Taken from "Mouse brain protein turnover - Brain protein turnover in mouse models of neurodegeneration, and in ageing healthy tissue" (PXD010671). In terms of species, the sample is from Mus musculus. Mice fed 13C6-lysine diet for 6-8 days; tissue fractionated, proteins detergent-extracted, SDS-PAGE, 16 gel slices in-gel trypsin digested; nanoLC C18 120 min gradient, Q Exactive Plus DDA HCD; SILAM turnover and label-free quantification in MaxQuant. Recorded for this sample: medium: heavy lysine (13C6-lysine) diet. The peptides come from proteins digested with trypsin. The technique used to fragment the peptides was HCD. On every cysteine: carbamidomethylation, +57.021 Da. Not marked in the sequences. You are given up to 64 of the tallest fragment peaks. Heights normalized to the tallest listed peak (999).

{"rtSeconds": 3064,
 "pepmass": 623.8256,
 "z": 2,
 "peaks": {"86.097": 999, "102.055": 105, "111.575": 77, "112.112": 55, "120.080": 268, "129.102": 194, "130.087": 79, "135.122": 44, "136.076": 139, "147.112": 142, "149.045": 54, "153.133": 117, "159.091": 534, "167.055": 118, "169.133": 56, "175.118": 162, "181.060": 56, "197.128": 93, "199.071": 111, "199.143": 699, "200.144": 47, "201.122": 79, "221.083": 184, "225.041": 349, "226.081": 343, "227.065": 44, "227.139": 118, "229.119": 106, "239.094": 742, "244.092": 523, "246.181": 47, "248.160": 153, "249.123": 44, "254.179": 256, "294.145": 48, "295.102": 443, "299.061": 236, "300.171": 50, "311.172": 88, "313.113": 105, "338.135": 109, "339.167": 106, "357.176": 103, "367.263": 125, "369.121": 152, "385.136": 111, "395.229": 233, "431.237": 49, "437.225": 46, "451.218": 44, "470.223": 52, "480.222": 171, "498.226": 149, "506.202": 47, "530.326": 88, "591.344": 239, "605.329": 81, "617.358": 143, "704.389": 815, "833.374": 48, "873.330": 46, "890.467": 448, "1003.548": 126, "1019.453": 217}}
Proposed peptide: ENLWSSYLTK(+6.02) (99%)
Mods: a heavy SILAC label on K10
Molecular formula: C51[13C]6H85N13O18
Calculated monoisotopic mass: 1245.6337 Da
Precursor error: +2.4 ppm
Intensity explained: 45%
Bond coverage: 8 of 9
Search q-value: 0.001
Protein match: Solute carrier family 12 member 5 (Slc12a5, Q91V14)
Assigned peaks:
86.097 imm. L/I
102.055 a1+
135.122 y1-H2O+
136.076 imm. Y
153.133 y1+
159.091 imm. W
226.081 b2-H2O+
227.065 b2-NH3+
244.092 b2+
254.179 y2+
300.171 internal LW
338.135 internal SSY
339.167 b3-H2O+
357.176 b3+
367.263 y3+
437.225 y7-NH3++
451.218 internal SSYL
530.326 y4+
617.358 y5+
704.389 y6+
890.467 y7+
1003.548 y8+